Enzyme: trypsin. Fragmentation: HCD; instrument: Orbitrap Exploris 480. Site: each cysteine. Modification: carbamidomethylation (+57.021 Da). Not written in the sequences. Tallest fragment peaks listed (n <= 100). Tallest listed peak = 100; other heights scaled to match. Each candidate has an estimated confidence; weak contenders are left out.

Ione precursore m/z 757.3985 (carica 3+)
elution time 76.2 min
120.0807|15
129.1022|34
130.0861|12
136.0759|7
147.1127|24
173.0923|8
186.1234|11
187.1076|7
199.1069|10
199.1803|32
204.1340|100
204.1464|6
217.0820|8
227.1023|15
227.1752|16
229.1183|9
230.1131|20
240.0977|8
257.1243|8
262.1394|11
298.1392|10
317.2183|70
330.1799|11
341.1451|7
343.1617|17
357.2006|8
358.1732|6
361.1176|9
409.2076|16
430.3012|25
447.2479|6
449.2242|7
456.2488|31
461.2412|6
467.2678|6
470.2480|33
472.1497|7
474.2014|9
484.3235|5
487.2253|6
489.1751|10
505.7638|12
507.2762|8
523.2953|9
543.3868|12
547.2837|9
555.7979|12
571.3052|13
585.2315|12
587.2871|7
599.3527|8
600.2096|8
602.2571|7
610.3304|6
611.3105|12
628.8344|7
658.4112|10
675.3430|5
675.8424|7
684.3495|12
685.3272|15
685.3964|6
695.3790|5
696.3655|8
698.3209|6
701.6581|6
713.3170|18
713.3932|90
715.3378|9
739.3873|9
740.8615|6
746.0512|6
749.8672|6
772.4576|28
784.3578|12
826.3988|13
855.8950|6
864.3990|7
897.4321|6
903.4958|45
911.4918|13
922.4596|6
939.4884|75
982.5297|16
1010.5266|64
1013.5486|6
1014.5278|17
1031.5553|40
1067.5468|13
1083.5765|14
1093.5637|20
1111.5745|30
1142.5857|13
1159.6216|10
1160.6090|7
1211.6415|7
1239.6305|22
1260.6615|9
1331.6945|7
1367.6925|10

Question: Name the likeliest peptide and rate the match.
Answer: LLTRDNPEATQQMNDLIIGK, confident

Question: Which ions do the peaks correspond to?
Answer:
y1-H2O: 129.1022
y1-NH3: 130.0861
y1: 147.1127
int AT: 173.0923
y2-H2O: 186.1234
y2-NH3: 187.1076
int PE-CO: 199.1069
a2: 199.1803
y2: 204.1340
int PE: 227.1023
b2: 227.1752
int DL: 229.1183
int TQ: 230.1131
int QQ: 257.1243
int PEA: 298.1392
y3: 317.2183
int NPE: 341.1451
int NDL: 343.1617
b6²⁺: 357.2006
int TQQ: 358.1732
int MND: 361.1176
y4: 430.3012
b8-H2O²⁺: 461.2412
b8²⁺: 470.2480
int MNDL: 474.2014
b4: 484.3235
int TRDN: 487.2253
int QMND: 489.1751
b9²⁺: 505.7638
y9-H2O²⁺: 507.2762
y5: 543.3868
b10-H2O²⁺: 547.2837
y10-H2O²⁺: 571.3052
b5: 599.3527
b11-H2O²⁺: 611.3105
y6: 658.4112
b12-H2O²⁺: 675.3430
b12-NH3²⁺: 675.8424
b12²⁺: 684.3495
a6: 685.3964
b6-H2O: 695.3790
b6-NH3: 696.3655
b6: 713.3932
b13-H2O²⁺: 740.8615
b13²⁺: 749.8672
y7: 772.4576
b15-NH3²⁺: 855.8950
b15²⁺: 864.3990
y8: 903.4958
a8: 911.4918
b8-NH3: 922.4596
b8: 939.4884
a9: 982.5297
b9: 1010.5266
y9-H2O: 1013.5486
y9-NH3: 1014.5278
y9: 1031.5553
a10: 1083.5765
b10-H2O: 1093.5637
b10: 1111.5745
y10-NH3: 1142.5857
y10: 1159.6216
a11: 1211.6415
b11: 1239.6305
y11: 1260.6615
y12: 1331.6945
b12: 1367.6925